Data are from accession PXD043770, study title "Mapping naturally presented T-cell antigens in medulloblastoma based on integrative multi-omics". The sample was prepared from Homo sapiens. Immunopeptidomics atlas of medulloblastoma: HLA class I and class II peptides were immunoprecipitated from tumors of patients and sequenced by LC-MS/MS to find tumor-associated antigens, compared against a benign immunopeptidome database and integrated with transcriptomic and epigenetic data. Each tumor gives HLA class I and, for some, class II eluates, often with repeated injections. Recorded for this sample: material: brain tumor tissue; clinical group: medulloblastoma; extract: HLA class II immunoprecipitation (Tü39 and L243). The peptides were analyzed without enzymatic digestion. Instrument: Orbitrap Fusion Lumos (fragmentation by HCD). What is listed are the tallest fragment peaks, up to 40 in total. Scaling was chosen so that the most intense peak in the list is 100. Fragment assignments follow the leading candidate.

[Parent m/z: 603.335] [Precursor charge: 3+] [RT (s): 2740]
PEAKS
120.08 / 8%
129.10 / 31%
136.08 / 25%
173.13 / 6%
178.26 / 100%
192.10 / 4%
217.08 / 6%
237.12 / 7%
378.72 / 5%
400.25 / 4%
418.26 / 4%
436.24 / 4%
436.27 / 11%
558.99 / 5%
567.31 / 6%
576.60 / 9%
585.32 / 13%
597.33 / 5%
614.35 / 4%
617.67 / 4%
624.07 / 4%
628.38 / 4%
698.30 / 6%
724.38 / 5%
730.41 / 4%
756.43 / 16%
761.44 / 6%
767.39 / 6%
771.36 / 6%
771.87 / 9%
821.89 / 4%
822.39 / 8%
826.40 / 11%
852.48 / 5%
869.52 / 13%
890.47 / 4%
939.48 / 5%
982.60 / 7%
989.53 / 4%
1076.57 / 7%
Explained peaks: y6 at 698.30; y7 +K at 826.40; y8 +I at 939.48; b6 at 628.38; b7 +Q at 756.43; b7(2+) at 378.72; b8 +I at 869.52; b9 +I at 982.60; y2-18 at 217.08; b8-17 at 852.48; p-18(3+) at 597.33; imm. Y at 136.08
ID: SSARILQIIKGKDYES
Probability: 90%
Monoisotopic mass: 1806.9840 Da | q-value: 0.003 | Protein: Hedgehog-interacting protein (HHIP, Q96QV1) | Neutral mass: 1806.983 Da | Residues whose order the peaks leave open: S1-L6, G11-S16